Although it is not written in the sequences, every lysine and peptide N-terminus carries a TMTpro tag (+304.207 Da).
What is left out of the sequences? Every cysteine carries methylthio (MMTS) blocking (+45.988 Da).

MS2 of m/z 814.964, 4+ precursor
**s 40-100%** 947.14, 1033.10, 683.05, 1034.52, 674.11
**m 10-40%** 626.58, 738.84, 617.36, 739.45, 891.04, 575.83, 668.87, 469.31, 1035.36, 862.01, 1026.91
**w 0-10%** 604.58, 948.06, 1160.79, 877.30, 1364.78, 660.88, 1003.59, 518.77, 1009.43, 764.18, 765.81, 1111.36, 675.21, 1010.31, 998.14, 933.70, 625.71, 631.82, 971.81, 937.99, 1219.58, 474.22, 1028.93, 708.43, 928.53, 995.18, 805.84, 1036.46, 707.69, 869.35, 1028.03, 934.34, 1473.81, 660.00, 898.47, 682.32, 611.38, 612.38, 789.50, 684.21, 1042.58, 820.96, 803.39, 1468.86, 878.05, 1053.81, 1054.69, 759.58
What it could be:
1. KAEVNTIPGFDGVVKDAEEAVR	99%
Modified residues: only the fixed ones | Formula: C126[13C]21H241N31[15N]6O44 | Share of listed intensity explained: 54% | Bond coverage: 12 of 21 | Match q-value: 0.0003 | Source protein: Propionyl-CoA carboxylase alpha chain, mitochondrial (PCCA, P05165) | Residues: 186-207 | Observed mass: 3255.827 Da
Marked peaks:
ion	m/z
b3++	469.31
y4	474.22
b5++	575.83
y8++	611.38
b6-H2O++	617.36
b6++	626.58
y9++	660.88
y6	674.11
y6 isotope	675.21
b7++	683.05
y11++	738.84
y7	789.50
b16+++	862.01
b11++	891.04
y14++	898.47
y15++	947.14
y16++	1003.59
y18++	1111.36
y19++	1160.79
b7	1364.78

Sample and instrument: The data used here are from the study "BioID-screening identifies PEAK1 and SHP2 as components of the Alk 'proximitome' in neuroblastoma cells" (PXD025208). The sample was sourced from Homo sapiens. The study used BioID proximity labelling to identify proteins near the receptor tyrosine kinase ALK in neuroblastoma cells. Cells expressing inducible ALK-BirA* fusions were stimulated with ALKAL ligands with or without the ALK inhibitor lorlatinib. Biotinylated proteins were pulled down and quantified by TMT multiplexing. Recorded for this sample: strain: neuroblastoma cell line expressing inducible ALK-BirA*; material: cells; extract: streptavidin pull-down of biotinylated proteins. Proteolysis: trypsin. Acquisition: CID on Orbitrap Fusion Lumos. Low-resolution MS/MS; allow 0.5 m/z on fragment masses.